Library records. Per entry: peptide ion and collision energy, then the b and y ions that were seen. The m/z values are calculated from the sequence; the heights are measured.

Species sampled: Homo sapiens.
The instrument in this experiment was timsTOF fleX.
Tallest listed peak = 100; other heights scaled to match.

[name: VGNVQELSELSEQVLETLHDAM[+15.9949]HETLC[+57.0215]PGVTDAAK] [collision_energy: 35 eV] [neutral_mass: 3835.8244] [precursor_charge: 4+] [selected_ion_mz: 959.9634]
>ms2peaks
1156.584 [100] = b11;
1384.647 [98] = y25 2+;
498.267 [77] = b5;
956.468 [71] = b9;
370.208 [70] = b4;
827.426 [65] = b8;
271.140 [57] = b3;
918.435 [56] = y9;
1069.552 [56] = b10;
1111.053 [54] = b20 2+;
1163.046 [50] = y21 2+;
773.355 [45] = y14 2+;
866.387 [44] = y16 2+;
758.404 [40] = y8;
1132.567 [40] = y11;
1545.704 [39] = y14;
1053.539 [36] = b19 2+;
627.310 [33] = b6;
934.917 [28] = y17 2+;
1106.504 [27] = y20 2+;
808.874 [23] = y15 2+;
740.394 [21] = b7;
699.838 [10] = y13 2+
//

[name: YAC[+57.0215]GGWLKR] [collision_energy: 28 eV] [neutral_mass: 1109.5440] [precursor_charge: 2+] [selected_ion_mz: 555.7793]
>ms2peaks
716.420 [100] = y6;
876.451 [85] = y7;
416.298 [76] = y3;
602.377 [62] = y4;
947.488 [59] = y8;
659.399 [48] = y5;
303.214 [38] = y2;
395.138 [28] = b3
//

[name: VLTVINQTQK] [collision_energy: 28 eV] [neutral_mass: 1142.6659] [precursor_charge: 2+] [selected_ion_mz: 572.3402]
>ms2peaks
931.521 [100] = y8;
731.405 [83] = y6;
830.473 [47] = y7;
618.321 [45] = y5;
376.219 [17] = y3;
413.276 [15] = b4;
314.207 [14] = b3;
1044.605 [11] = y9;
640.403 [10] = b6;
504.278 [8] = y4;
997.568 [7] = b9;
768.461 [6] = b7;
526.360 [4] = b5;
869.509 [4] = b8;
275.171 [1] = y2
//

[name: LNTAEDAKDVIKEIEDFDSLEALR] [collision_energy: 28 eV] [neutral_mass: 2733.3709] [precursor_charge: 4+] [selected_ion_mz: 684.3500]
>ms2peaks
601.367 [100] = y5;
1067.513 [75] = b19 2+;
1046.052 [65] = y18 2+;
1057.516 [62] = b10;
688.399 [57] = y6;
597.786 [55] = y10 2+;
488.283 [44] = y4;
359.240 [43] = y3;
644.289 [39] = b6;
803.426 [38] = y7
//

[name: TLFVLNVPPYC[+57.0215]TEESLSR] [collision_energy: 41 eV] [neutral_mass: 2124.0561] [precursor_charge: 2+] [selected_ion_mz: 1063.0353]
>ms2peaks
574.360 [100] = b5;
1338.599 [100] = y11;
462.267 [78] = y4;
787.471 [68] = b7;
362.207 [65] = b3;
688.403 [17] = b6;
1551.711 [17] = y13
//

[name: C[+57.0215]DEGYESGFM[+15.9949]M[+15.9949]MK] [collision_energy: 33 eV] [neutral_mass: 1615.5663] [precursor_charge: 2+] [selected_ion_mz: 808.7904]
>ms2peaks
992.389 [100] = y8;
572.224 [82] = y4;
1212.473 [79] = y10;
276.065 [66] = b2;
462.129 [64] = b4;
863.346 [58] = y7;
625.192 [52] = b5;
776.314 [52] = y6;
425.189 [49] = y3;
1155.452 [48] = y9;
754.235 [39] = b6;
719.292 [34] = y5;
405.107 [25] = b3;
898.288 [25] = b8;
1045.357 [23] = b9;
841.267 [16] = b7
//

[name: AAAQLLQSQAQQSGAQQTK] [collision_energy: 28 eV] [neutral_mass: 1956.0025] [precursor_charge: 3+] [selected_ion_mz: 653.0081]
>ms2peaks
523.765 [100] = y10 2+;
632.336 [98] = y6;
719.368 [80] = y7;
568.345 [78] = b6;
342.177 [75] = b4;
488.246 [69] = y9 2+;
751.882 [68] = y14 2+;
1110.590 [67] = b11;
847.427 [63] = y8;
1046.522 [62] = y10;
695.339 [57] = y13 2+;
424.217 [53] = y8 2+;
376.219 [49] = y3;
587.794 [49] = y11 2+;
696.404 [43] = b7;
631.310 [39] = y12 2+;
872.453 [38] = y16 2+;
982.532 [37] = b10;
504.278 [35] = y4;
455.261 [34] = b5;
575.315 [22] = y5;
975.485 [21] = y9;
1174.581 [10] = y11;
783.436 [9] = b8
//

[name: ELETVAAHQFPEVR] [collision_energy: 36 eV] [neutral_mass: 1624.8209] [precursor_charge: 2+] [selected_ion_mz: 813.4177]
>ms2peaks
500.283 [100] = y4;
714.367 [100] = b7;
775.410 [90] = y6;
473.224 [84] = b4;
274.187 [83] = y2;
572.293 [68] = b5;
983.506 [68] = y8;
1054.543 [55] = y9;
643.330 [52] = b6;
851.426 [49] = b8;
912.469 [29] = y7;
1126.553 [29] = b10;
979.484 [28] = b9;
1352.648 [28] = b12;
1153.611 [11] = y10;
1254.659 [11] = y11
//

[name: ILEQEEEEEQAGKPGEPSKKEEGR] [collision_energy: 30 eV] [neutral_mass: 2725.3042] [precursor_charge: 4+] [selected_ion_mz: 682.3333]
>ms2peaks
484.277 [100] = b4;
834.392 [85] = b15 2+;
607.312 [83] = y11 2+;
465.754 [62] = y8 2+;
746.416 [56] = y6;
833.448 [44] = y7;
742.362 [30] = b6;
1513.702 [26] = b13
//

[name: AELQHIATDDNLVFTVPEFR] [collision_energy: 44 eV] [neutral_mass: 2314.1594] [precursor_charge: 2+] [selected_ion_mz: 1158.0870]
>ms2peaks
763.410 [100] = b7;
895.467 [77] = y7;
579.289 [62] = b5;
864.457 [60] = b8;
748.399 [57] = y6;
647.351 [41] = y5;
994.536 [34] = y8;
1094.511 [24] = b10;
548.283 [20] = y4;
692.373 [11] = b6
//

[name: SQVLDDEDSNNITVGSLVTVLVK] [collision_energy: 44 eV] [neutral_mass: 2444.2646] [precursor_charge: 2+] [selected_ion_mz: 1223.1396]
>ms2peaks
359.265 [100] = y3;
658.450 [89] = y6;
1456.873 [76] = y14;
787.347 [71] = b7;
1530.692 [65] = b14;
1115.703 [61] = y11;
915.587 [59] = y9;
902.374 [53] = b8;
1330.576 [50] = b12;
989.406 [41] = b9;
858.566 [33] = y8;
1014.656 [33] = y10;
559.381 [32] = y5;
1228.787 [15] = y12;
1587.713 [14] = b15
//

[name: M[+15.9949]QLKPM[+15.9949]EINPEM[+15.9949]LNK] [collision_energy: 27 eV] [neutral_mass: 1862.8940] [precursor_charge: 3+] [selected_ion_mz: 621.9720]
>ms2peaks
674.318 [100] = y11 2+;
794.907 [76] = y13 2+;
747.371 [71] = y6;
374.189 [66] = y6 2+;
559.273 [66] = b9 2+;
861.413 [65] = y7;
1103.540 [48] = y9;
890.411 [33] = b7;
802.380 [19] = b13 2+;
1003.495 [9] = b8
//

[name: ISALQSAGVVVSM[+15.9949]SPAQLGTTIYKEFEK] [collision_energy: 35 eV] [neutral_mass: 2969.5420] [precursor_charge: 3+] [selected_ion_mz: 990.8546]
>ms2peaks
1229.630 [100] = y23 2+;
608.316 [87] = y10 2+;
1023.017 [72] = y18 2+;
1072.551 [68] = y19 2+;
956.509 [60] = y7;
513.303 [57] = b5;
843.425 [57] = y6;
1150.596 [53] = y21 2+;
664.858 [49] = y11 2+;
827.462 [33] = b9;
600.335 [10] = b6
//

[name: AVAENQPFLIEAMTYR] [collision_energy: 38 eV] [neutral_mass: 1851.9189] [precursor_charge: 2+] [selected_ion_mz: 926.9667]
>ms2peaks
883.434 [100] = y7;
1240.639 [67] = y10;
996.518 [66] = y8;
613.294 [65] = b6;
570.270 [61] = y4;
485.235 [56] = b5;
439.230 [53] = y3;
970.499 [52] = b9;
770.350 [48] = y6;
1083.583 [35] = b10;
641.308 [30] = y5;
371.193 [11] = b4
//